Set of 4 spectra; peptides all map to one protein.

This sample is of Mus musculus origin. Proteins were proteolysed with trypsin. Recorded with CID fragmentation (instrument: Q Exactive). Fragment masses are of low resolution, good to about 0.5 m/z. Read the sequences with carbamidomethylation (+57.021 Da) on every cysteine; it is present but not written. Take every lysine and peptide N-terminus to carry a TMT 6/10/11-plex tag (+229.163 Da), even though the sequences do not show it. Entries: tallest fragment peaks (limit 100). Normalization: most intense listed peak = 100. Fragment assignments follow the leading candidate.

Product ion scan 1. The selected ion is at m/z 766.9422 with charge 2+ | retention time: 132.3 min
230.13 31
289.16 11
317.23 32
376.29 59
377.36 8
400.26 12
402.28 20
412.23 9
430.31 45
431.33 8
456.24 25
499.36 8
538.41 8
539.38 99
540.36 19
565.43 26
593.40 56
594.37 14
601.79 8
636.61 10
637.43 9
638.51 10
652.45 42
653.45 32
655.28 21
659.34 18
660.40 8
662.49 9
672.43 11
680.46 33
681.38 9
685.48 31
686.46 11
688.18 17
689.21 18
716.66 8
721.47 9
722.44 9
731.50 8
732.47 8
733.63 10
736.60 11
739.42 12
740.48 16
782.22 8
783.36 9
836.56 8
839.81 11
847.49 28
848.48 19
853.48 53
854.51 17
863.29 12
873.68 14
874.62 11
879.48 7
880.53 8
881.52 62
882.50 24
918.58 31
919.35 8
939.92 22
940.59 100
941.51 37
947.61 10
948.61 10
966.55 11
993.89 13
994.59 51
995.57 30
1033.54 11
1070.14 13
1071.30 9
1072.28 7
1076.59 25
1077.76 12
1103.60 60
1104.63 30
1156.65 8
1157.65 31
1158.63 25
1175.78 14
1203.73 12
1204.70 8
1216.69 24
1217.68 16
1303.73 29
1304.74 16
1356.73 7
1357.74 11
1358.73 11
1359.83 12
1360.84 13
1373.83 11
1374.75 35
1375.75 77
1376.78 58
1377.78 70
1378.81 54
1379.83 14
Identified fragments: 376.29 [y1+]; 539.38 [y2+]; 652.45 [y3+]; 853.48 [y5+]; 940.59 [y6+]; 1103.60 [y7+]; 1216.69 [y8+]; 317.23 [b1+]; 430.31 [b2+]; 593.40 [b3+]; 680.46 [b4+]; 881.52 [b6+]; 994.59 [b7+]; 1157.65 [b8+]; 836.56 [y5-NH3+]; 412.23 [b2-H2O+]; 662.49 [b4-H2O+]; 289.16 [a1+]; 402.28 [a2+]; 565.43 [a3+]; 739.42 [a5+]; 966.55 [a7+]; 377.36 [y1+ iso1]; 431.33 [b2+ iso1]; 540.36 [y2+ iso1]; 594.37 [b3+ iso1]; 681.38 [b4+ iso1]; 854.51 [y5+ iso1]; 882.50 [b6+ iso1]; 941.51 [y6+ iso1]; 995.57 [b7+ iso1]; 1104.63 [y7+ iso1]; 1158.63 [b8+ iso1]; 1217.68 [y8+ iso1]
Candidate sequences:
* SLYSSNIYK, confident, 98%

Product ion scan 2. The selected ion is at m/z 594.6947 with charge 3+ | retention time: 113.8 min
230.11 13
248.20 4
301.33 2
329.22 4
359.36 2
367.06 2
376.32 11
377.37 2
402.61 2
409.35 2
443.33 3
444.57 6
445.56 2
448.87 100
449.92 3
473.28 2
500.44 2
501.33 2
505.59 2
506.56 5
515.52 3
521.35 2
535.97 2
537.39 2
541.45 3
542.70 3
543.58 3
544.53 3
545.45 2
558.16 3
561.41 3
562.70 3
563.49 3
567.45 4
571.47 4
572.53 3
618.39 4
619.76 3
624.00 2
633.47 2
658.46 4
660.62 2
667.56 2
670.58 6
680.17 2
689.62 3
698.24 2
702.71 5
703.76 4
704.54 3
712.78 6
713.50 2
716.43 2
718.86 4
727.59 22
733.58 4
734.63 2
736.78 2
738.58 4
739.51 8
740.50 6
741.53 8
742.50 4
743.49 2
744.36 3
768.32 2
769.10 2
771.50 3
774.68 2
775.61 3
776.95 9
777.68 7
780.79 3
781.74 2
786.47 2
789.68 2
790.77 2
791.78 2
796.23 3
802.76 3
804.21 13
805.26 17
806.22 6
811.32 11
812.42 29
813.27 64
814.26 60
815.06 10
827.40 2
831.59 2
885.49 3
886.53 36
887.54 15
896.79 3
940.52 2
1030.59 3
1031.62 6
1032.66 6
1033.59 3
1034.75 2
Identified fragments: 376.32 [y1+]; 733.58 [y2+]; 448.87 [y3++]; 727.59 [y8++]; 329.22 [b1+]; 443.33 [b2+]; 658.46 [b4+]; 771.50 [b5+]; 886.53 [b6+]; 377.37 [y1+ iso1]; 734.63 [y2+ iso1]; 887.54 [b6+ iso1]
Candidate sequences:
* VNTNLDYKK, confident, 99%

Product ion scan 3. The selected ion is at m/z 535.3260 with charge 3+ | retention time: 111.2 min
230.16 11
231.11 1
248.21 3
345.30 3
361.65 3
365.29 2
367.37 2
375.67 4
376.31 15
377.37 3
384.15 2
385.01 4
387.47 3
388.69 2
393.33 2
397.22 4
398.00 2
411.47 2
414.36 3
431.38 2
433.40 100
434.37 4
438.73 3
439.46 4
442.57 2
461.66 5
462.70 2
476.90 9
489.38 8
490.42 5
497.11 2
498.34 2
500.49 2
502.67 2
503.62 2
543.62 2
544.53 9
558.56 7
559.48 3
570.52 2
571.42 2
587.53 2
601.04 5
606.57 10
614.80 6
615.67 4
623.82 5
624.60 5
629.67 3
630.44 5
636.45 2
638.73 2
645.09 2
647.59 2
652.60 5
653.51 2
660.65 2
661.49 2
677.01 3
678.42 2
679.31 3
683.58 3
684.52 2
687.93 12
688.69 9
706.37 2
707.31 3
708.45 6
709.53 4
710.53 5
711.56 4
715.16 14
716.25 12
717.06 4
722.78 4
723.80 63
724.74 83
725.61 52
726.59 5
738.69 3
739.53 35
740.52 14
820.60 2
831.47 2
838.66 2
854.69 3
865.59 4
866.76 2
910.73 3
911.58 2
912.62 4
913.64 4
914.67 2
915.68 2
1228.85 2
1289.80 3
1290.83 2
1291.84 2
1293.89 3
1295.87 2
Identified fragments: 376.31 [y1+]; 489.38 [y2+]; 652.60 [y3+]; 739.53 [y4+]; 854.69 [y5+]; 606.57 [y6++]; 393.33 [b1+]; 865.59 [b3+]; 433.40 [b3++]; 476.90 [b4++]; 558.56 [b5++]; 365.29 [a1+]; 377.37 [y1+ iso1]; 653.51 [y3+ iso1]; 740.52 [y4+ iso1]; 866.76 [b3+ iso1]
Candidate sequences:
* YKDSYLK, confident, 99%

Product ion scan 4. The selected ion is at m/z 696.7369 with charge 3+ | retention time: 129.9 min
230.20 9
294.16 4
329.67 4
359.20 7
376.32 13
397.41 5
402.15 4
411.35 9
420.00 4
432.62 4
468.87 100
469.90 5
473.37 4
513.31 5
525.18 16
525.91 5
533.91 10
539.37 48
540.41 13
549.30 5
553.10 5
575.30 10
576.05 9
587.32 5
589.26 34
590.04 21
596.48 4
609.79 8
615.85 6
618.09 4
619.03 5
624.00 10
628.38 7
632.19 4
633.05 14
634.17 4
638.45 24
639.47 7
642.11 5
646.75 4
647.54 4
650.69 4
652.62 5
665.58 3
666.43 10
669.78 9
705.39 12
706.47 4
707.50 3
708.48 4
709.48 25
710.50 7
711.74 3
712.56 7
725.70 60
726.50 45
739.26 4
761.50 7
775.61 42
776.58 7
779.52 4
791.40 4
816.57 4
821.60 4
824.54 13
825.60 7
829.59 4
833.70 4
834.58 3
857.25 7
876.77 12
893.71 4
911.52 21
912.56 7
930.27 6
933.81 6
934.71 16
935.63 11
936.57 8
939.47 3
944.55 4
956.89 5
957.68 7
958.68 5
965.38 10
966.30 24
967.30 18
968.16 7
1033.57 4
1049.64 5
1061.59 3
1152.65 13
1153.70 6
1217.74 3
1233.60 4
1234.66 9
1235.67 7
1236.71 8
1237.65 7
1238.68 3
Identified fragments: 376.32 [y1+]; 539.37 [y2+]; 638.45 [y3+]; 709.48 [y4+]; 824.54 [y5+]; 911.52 [y6+]; 1152.65 [y8+]; 821.60 [b3+]; 411.35 [b3++]; 468.87 [b4++]; 1049.64 [b5+]; 589.26 [b6++]; 633.05 [b7++]; 725.70 [b9++]; 775.61 [b10++]; 624.00 [b7-H2O++]; 540.41 [y2+ iso1]; 639.47 [y3+ iso1]; 710.50 [y4+ iso1]; 825.60 [y5+ iso1]; 912.56 [y6+ iso1]; 1153.70 [y8+ iso1]
Candidate sequences:
* KAYDLQSDAVYK, confident, 99%

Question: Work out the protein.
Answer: Nebulin (Neb, A0A571BF58).